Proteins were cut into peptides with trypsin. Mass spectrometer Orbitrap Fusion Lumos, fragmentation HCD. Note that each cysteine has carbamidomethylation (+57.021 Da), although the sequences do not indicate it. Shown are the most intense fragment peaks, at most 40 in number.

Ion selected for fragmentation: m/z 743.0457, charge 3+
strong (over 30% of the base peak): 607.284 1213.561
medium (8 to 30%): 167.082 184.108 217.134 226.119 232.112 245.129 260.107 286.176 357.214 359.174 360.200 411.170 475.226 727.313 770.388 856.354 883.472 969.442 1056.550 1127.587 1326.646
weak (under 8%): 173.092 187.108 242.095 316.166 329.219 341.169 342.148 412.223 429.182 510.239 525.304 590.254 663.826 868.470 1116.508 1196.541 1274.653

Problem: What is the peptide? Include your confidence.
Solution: QMVSVATALIPFLEHDDANR (prob. 0.99)

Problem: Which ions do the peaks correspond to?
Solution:
173.092	internal AT
187.108	internal VS
217.134	internal PF-CO
232.112	a2
242.095	b2-H2O
245.129	internal PF
260.107	b2
286.176	internal VSV
342.148	b3-NH3
357.214	internal VSVA
359.174	b3
360.200	y3
429.182	b4-NH3
475.226	y4
590.254	y5
607.284	y10^2
663.826	y11^2
727.313	y6
770.388	b8-H2O
856.354	y7
883.472	b9-H2O
969.442	y8
1116.508	y9
1196.541	y10-NH3
1213.561	y10
1326.646	y11
Likely also present: IPFASTFAVFATGR, charge 2, m/z 742.90; its peaks: y8 868.470, y10 1056.550, y11 1127.587, y12 1274.653